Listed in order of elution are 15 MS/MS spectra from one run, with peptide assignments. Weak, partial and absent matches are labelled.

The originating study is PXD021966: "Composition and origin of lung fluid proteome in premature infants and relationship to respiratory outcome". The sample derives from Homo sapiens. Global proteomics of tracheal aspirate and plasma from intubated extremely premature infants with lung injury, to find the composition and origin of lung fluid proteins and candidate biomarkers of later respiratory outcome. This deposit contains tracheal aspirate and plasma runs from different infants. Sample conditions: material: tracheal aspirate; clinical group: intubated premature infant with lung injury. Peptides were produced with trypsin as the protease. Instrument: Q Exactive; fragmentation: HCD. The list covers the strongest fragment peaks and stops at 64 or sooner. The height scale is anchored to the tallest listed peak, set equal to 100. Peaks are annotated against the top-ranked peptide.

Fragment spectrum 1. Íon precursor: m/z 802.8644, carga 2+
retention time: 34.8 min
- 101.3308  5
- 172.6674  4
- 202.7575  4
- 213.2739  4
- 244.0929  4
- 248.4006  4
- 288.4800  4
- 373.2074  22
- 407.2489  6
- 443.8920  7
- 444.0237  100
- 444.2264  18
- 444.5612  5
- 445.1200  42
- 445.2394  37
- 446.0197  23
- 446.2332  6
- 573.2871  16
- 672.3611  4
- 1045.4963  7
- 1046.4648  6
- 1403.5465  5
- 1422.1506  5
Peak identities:
373.2074: y3
573.2871: y5
672.3611: y6
1045.4963: y9
244.0929: b2
Hits:
1. NESTQNC[Carbamidomethyl]VVAEPEK [90%]
Monoisotopic mass: 1603.7148 Da; Error: -0.3 ppm

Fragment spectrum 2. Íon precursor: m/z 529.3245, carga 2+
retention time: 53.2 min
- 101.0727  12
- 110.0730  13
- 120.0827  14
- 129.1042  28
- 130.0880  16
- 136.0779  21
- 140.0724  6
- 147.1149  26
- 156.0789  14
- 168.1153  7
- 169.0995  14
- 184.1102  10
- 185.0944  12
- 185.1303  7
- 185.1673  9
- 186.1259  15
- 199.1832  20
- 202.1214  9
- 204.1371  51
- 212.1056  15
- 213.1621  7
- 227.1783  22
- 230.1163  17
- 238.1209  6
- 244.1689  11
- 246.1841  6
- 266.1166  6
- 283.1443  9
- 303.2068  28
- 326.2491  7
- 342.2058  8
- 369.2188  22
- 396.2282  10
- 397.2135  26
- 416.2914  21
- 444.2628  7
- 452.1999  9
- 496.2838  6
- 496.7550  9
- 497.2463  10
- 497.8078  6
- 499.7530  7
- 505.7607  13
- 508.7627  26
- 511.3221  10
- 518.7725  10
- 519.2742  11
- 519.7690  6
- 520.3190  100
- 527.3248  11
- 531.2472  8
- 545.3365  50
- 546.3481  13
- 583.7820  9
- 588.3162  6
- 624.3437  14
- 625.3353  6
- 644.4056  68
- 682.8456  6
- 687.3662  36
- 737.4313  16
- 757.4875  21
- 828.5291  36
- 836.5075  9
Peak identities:
147.1149: y1
246.1841: y2
644.4056: y7
757.4875: y8
828.5291: y9
230.1163: b2
129.1042: y1-H2O
130.0880: y1-NH3
212.1056: b2-H2O
283.1443: b3-H2O
396.2282: b4-H2O
397.2135: b4-NH3
101.0727: a1
202.1214: a2
520.3190: p-H2O^2
Hits:
1. QTAIAKAGAVK [98%]
Monoisotopic mass: 1056.6291 Da; Error: +5.0 ppm

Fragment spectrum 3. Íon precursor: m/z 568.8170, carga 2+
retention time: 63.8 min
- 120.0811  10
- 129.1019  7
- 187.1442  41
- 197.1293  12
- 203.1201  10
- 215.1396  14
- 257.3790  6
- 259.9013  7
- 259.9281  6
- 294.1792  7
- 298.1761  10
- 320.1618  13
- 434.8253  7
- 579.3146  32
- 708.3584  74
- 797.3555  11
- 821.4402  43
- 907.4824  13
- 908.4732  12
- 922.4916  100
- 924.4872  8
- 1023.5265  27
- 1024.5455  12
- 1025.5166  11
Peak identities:
294.1792: y2
579.3146: y5
708.3584: y6
821.4402: y7
922.4916: y8
1023.5265: y9
215.1396: b2
129.1019: y1-H2O
197.1293: b2-H2O
298.1761: b3-H2O
187.1442: a2
120.0811: imm(F)
Hits:
1. LTTLEGDIFK [99%]
Monoisotopic mass: 1135.6125 Da; Error: +6.1 ppm

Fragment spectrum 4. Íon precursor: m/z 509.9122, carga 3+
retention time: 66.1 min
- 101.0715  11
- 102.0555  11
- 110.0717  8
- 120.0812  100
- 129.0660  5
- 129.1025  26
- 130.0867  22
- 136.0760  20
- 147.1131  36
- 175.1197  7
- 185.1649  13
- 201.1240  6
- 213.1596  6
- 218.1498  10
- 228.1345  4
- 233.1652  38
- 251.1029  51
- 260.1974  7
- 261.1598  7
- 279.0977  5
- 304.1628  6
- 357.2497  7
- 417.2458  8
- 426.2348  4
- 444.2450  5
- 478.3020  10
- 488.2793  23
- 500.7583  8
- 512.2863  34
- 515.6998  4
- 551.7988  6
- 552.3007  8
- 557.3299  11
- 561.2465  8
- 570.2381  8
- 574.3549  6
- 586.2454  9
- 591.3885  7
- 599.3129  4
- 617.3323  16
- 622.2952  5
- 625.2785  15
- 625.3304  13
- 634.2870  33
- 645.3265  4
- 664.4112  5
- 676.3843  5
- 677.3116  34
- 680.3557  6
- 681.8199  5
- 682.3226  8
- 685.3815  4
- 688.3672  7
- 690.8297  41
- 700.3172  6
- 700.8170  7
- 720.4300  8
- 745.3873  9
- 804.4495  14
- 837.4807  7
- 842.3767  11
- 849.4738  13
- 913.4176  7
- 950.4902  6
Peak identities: none
Hits: unassigned

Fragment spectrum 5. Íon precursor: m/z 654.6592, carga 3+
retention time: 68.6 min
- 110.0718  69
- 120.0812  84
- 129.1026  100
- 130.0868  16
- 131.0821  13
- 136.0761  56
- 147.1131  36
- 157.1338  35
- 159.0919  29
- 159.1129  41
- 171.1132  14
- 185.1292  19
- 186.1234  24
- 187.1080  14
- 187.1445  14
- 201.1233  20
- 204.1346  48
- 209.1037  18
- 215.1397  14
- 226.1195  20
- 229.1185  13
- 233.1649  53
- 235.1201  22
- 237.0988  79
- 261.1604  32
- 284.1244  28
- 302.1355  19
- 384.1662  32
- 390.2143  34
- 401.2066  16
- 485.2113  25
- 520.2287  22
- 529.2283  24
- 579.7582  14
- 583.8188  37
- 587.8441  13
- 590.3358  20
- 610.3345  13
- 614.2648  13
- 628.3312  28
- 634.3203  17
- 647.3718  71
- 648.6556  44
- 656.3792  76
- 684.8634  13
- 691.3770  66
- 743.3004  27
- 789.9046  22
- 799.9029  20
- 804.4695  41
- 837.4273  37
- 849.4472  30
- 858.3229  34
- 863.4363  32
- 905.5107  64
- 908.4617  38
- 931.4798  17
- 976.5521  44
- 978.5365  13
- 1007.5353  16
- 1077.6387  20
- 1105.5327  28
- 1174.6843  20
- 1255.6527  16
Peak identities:
147.1131: y1
204.1346: y2
390.2143: y3
590.3358: y5
691.3770: y6
804.4695: y7
905.5107: y8
976.5521: y9
610.3345: y11^2
789.9046: y14^2
863.4363: y15^2
237.0988: b2
384.1662: b3
485.2113: b4
614.2648: b5
743.3004: b6
858.3229: b7
529.2283: b9^2
579.7582: b10^2
129.1026: y1-H2O
130.0868: y1-NH3
186.1234: y2-H2O
187.1080: y2-NH3
520.2287: b9-H2O^2
209.1037: a2
648.6556: p-H2O^3
187.1445: int(TI-CO)
201.1233: int(SL)
215.1397: int(TI)
110.0718: imm(H)
120.0812: imm(F)
159.0919: imm(W)
Hits:
1. [Acetyl]-GHFTEEDKATITSLWGK [99%]
Monoisotopic mass: 1960.9531 Da; Error: +1.4 ppm

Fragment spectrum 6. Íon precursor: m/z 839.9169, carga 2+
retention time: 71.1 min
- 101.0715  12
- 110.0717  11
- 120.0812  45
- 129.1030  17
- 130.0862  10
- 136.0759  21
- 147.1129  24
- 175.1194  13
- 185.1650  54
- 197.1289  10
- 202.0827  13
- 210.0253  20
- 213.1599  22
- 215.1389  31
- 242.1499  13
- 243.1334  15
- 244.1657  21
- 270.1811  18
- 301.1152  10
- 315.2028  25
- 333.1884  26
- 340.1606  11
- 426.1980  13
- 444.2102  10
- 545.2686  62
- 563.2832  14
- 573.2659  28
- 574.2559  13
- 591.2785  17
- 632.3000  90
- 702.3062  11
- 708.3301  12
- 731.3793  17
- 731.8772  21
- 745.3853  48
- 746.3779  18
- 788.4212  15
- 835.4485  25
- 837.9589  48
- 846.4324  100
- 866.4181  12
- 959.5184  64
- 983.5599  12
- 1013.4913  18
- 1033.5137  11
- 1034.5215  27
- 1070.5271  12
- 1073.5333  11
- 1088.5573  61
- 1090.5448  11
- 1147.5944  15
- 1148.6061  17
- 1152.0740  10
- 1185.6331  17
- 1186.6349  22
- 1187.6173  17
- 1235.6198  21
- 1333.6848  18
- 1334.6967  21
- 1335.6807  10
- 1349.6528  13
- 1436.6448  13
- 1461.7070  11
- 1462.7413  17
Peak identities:
175.1194: y1
333.1884: y3
545.2686: y5
632.3000: y6
745.3853: y7
846.4324: y8
959.5184: y9
1088.5573: y10
1235.6198: y11
243.1334: b2
444.2102: b4
591.2785: b5
426.1980: b4-H2O
573.2659: b5-H2O
574.2559: b5-NH3
702.3062: b6-H2O
215.1389: a2
563.2832: a5
202.0827: int(SN)
120.0812: imm(F)
Hits:
1. ELSNFELTLSPDGTR [99%]
Monoisotopic mass: 1677.8210 Da; Error: -1.0 ppm

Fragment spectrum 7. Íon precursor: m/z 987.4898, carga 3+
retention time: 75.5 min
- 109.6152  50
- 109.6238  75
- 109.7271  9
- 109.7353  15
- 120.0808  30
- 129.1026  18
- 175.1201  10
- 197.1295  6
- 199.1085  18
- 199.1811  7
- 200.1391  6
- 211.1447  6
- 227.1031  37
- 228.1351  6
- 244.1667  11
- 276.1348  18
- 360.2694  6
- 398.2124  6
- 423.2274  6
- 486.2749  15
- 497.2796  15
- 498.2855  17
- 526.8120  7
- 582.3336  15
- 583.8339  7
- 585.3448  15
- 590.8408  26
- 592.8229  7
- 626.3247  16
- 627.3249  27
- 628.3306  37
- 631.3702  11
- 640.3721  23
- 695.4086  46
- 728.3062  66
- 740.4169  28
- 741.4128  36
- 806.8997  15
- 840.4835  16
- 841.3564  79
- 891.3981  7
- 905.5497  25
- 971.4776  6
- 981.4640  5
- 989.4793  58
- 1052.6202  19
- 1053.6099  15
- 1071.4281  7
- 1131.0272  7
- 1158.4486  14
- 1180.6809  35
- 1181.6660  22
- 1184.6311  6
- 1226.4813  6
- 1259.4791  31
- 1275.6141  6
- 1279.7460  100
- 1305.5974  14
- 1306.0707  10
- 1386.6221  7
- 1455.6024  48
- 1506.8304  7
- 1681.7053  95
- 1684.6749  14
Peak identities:
175.1201: y1
1158.4486: y9
1259.4791: y10
1455.6024: y12
728.3062: y12^2
1681.7053: y14
841.3564: y14^2
582.3336: b6
695.4086: b7
905.5497: b9
1052.6202: b10
526.8120: b10^2
1180.6809: b11
590.8408: b11^2
1279.7460: b12
640.3721: b12^2
631.3702: b12-H2O^2
981.4640: p-H2O^3
197.1295: int(VP)
199.1085: int(PT)
200.1391: int(QV-CO)
211.1447: int(IP)
227.1031: int(PE)
228.1351: int(QV)
276.1348: int(FQ)
423.2274: int(VPEP)
486.2749: int(PLFQ)
585.3448: int(PLFQV)
120.0808: imm(F)
Hits:
1. KPTPASIPLFQVPEPVTSC[Carbamidomethyl]EAYEEDR [90%]
Monoisotopic mass: 2959.4273 Da; Error: +6.8 ppm

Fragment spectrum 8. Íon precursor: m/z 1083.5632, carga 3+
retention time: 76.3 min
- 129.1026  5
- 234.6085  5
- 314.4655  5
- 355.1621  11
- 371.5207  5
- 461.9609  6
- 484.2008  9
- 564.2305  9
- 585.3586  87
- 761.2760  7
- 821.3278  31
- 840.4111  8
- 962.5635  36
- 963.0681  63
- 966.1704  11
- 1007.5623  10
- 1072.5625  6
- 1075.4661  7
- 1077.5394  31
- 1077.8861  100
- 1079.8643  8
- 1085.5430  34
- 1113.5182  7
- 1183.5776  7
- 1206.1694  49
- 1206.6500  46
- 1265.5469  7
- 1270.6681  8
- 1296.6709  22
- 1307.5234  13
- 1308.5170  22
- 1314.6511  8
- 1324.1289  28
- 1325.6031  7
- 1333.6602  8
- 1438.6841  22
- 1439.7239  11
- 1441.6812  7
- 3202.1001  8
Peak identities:
585.3586: y5
1007.5623: y9
962.5635: y17^2
1206.1694: y22^2
1270.6681: y23^2
355.1621: b3
129.1026: y1-H2O
564.2305: b5-NH3
821.3278: b7-NH3
1307.5234: b12-H2O
1308.5170: b12-NH3
1324.1289: b24-NH3^2
1077.5394: p-H2O^3
1077.8861: p-NH3^3
484.2008: int(EPEQ)
963.0681: y17^2 13C
Hits:
1. QPEPEQEPGMSDPLPKPLRDPLPDPLLDK [60%]
2. other [40%]

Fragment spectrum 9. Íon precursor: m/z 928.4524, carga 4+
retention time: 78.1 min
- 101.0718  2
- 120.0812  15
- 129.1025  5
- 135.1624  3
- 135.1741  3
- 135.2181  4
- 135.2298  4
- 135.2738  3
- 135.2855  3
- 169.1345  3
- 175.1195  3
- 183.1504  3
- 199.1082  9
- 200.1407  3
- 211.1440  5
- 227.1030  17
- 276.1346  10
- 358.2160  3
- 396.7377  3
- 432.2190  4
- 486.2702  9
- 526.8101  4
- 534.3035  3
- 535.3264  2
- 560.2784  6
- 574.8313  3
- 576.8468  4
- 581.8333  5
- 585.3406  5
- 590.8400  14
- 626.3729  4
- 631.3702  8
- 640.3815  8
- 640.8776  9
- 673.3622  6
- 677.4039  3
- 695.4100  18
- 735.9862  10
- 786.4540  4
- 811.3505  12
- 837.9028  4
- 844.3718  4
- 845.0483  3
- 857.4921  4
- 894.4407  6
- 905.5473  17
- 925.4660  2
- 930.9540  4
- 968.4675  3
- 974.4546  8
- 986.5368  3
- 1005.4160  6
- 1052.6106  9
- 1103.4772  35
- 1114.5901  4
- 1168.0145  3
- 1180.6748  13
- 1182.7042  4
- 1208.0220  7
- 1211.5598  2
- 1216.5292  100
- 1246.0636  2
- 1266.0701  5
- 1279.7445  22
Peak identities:
925.4660: y7
1005.4160: y16^2
1103.4772: y18^2
735.9862: y18^3
1168.0145: y19^2
1216.5292: y20^2
811.3505: y20^3
1266.0701: y21^2
844.3718: y21^3
695.4100: b7
396.7377: b8^2
905.5473: b9
1052.6106: b10
526.8101: b10^2
1180.6748: b11
590.8400: b11^2
1279.7445: b12
640.3815: b12^2
129.1025: y1-H2O
1208.0220: y20-NH3^2
677.4039: b7-H2O
581.8333: b11-H2O^2
631.3702: b12-H2O^2
183.1504: int(IP-CO)
199.1082: int(PT)
211.1440: int(IP)
227.1030: int(PE)
276.1346: int(FQ)
358.2160: int(PLF)
486.2702: int(PLFQ)
585.3406: int(PLFQV)
101.0718: imm(Q)
120.0812: imm(F)
640.8776: b12^2 13C
Hits:
1. KPTPASIPLFQVPEPVTSC[Carbamidomethyl]EAYEEDRETFMNK [90%]
Monoisotopic mass: 3709.7644 Da; Error: +4.3 ppm

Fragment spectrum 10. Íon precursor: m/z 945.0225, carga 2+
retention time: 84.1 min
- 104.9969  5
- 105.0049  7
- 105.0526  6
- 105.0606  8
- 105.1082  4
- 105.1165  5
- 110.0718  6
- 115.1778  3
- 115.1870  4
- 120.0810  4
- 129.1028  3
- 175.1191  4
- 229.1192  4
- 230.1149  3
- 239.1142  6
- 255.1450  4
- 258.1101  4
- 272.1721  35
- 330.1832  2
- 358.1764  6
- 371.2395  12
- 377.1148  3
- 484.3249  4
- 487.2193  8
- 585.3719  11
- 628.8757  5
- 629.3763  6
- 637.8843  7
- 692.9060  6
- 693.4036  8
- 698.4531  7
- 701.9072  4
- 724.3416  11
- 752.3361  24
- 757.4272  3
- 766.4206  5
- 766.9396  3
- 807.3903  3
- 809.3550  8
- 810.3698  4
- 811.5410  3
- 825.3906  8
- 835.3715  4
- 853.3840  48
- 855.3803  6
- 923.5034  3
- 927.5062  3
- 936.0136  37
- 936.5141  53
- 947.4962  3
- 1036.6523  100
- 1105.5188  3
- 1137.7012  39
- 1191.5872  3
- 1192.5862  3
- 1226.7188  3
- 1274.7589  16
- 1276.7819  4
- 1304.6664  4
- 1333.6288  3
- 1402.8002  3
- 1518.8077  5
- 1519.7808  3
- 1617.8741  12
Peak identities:
175.1191: y1
272.1721: y2
371.2395: y3
484.3249: y4
585.3719: y5
698.4531: y6
811.5410: y7
1036.6523: y9
1137.7012: y10
1274.7589: y11
637.8843: y11^2
701.9072: y12^2
358.1764: b3
487.2193: b4
752.3361: b6
853.3840: b7
1191.5872: b10
1304.6664: b11
1518.8077: b13
1617.8741: b14
255.1450: y2-NH3
628.8757: y11-H2O^2
629.3763: y11-NH3^2
692.9060: y12-H2O^2
693.4036: y12-NH3^2
757.4272: y13-H2O^2
835.3715: b7-H2O
330.1832: a3
724.3416: a6
825.3906: a7
936.0136: p-H2O^2
936.5141: p-NH3^2
229.1192: int(VE)
230.1149: int(EQ-CO)
239.1142: int(HT)
258.1101: int(EQ)
110.0718: imm(H)
120.0810: imm(F)
1192.5862: b10 13C
Hits:
1. [Gln->pyro-Glu]-QFVEQHTPQLLTLVPR [99%]
Monoisotopic mass: 1888.0207 Da; Error: +5.2 ppm

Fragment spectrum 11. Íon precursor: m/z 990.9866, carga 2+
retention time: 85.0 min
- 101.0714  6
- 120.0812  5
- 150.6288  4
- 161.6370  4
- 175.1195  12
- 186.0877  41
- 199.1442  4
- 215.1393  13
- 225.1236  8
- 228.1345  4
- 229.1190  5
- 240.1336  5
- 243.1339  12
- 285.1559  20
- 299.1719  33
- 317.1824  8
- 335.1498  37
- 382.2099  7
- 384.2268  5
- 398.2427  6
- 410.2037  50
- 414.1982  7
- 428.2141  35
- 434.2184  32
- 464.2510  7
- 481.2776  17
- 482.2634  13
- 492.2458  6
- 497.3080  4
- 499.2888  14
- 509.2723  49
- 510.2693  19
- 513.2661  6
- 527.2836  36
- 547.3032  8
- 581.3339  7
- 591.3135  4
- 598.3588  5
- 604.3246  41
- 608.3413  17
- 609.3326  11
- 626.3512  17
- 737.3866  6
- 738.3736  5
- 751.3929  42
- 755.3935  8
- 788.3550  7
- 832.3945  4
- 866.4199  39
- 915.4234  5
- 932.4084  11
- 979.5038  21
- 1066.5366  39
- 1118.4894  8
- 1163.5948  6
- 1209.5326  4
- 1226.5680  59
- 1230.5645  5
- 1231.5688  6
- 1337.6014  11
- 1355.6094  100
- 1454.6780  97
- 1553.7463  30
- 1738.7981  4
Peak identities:
175.1195: y1
335.1498: y2
434.2184: y3
547.3032: y4
604.3246: y5
751.3929: y6
866.4199: y7
979.5038: y8
1066.5366: y9
1226.5680: y10
1355.6094: y11
1454.6780: y12
1553.7463: y13
243.1339: b2
428.2141: b4
527.2836: b5
626.3512: b6
755.3935: b7
915.4234: b8
1230.5645: b11
1209.5326: y10-NH3
1337.6014: y11-H2O
832.3945: y14-H2O^2
225.1236: b2-H2O
410.2037: b4-H2O
509.2723: b5-H2O
608.3413: b6-H2O
737.3866: b7-H2O
738.3736: b7-NH3
215.1393: a2
499.2888: a5
598.3588: a6
186.0877: int(GQ)
199.1442: int(VV)
228.1345: int(QV)
229.1190: int(VE)
285.1559: int(GQV)
299.1719: int(LGQ)
384.2268: int(GQVV)
398.2427: int(LGQV)
101.0714: imm(Q)
120.0812: imm(F)
1231.5688: b11 13C
Hits:
1. ELGQVVEC[Carbamidomethyl]SLDFGLVC[Carbamidomethyl]R [99%]
Monoisotopic mass: 1979.9445 Da; Error: +7.1 ppm

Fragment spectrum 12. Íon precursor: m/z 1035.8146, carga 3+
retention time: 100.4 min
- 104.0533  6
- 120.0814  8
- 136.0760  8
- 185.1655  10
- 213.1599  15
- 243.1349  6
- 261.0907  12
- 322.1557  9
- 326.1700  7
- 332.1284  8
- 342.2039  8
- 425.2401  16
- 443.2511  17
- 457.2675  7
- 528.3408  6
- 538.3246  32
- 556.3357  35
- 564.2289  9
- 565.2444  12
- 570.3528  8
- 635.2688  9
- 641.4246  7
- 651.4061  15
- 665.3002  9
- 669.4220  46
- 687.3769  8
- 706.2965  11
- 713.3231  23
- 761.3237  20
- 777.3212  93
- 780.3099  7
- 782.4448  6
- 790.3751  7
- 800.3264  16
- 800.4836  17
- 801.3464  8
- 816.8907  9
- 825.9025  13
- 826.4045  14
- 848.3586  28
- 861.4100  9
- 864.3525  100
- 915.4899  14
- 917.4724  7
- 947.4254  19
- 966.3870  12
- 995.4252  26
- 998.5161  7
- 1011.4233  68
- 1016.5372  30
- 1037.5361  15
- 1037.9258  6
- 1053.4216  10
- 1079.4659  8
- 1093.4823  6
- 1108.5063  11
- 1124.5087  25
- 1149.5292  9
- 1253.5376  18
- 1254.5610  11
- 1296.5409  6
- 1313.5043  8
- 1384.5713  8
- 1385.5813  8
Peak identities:
322.1557: y2
565.2444: y4
777.3212: y6
864.3525: y7
1011.4233: y8
1124.5087: y9
213.1599: b2
342.2039: b3
443.2511: b4
556.3357: b5
669.4220: b6
915.4899: b8
1016.5372: b9
332.1284: y5-NH3^2
713.3231: y6-CH4SO
947.4254: y8-CH4SO
425.2401: b4-H2O
538.3246: b5-H2O
651.4061: b6-H2O
782.4448: b7-H2O
998.5161: b9-H2O
185.1655: a2
528.3408: a5
641.4246: a6
243.1349: int(IE)
261.0907: int(ME)
457.2675: int(IETL)
564.2289: int(PSSYE)
635.2688: int(PSSYEA)
104.0533: imm(M)
120.0814: imm(F)
136.0760: imm(Y)
Hits:
1. VIETLLMDTPSSYEAAMELFSPDQDM[Oxidation]R [99%]
Monoisotopic mass: 3104.4028 Da; Error: +6.2 ppm

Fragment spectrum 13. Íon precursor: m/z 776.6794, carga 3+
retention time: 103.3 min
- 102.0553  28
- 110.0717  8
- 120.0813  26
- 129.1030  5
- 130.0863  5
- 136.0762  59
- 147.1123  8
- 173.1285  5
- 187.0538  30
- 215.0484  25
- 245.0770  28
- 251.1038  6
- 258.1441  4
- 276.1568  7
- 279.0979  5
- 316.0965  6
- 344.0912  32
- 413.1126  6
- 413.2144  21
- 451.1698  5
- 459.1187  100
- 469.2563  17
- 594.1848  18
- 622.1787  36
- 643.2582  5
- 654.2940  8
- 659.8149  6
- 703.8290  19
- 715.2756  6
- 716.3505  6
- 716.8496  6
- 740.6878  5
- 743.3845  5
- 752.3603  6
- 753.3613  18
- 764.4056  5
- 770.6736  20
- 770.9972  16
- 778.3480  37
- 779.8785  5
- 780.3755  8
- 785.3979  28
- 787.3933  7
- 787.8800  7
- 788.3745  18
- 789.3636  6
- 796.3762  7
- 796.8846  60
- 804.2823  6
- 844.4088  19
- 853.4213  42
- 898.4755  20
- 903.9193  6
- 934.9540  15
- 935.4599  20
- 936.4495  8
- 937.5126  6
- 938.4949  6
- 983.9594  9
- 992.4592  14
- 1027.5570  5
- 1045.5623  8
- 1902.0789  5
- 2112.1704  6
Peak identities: none
Hits: none found

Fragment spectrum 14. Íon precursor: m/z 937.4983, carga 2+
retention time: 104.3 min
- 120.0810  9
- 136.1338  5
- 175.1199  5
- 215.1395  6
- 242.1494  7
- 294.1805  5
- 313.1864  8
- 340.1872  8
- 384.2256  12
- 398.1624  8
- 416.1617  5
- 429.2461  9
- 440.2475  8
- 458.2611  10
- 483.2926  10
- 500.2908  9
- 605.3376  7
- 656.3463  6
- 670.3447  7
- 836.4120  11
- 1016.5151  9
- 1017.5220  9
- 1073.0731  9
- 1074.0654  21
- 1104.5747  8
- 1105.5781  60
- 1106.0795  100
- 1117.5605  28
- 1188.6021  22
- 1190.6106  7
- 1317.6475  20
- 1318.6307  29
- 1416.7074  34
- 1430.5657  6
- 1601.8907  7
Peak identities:
294.1805: y2
656.3463: y5
1016.5151: y9
1117.5605: y10
1188.6021: y11
1317.6475: y12
1416.7074: y13
215.1395: b2
458.2611: b5
440.2475: b5-H2O
120.0810: imm(F)
1017.5220: y9 13C
Hits:
1. TLSGVVEATAAAFFNTFK [90%]
Monoisotopic mass: 1872.9622 Da; Error: +10.6 ppm

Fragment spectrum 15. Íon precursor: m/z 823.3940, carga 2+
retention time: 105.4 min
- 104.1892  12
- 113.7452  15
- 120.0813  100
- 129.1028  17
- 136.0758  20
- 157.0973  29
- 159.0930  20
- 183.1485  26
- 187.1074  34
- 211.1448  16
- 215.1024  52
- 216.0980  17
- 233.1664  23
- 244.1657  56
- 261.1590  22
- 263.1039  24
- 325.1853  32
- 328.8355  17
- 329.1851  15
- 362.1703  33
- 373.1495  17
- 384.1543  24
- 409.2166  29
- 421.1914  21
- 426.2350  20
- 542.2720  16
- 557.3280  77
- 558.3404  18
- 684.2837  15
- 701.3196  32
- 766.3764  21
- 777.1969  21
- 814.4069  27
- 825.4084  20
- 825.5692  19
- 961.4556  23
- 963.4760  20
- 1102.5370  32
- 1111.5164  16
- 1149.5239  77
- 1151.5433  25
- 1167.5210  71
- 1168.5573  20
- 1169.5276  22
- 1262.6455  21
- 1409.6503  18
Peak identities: none
Hits: unidentified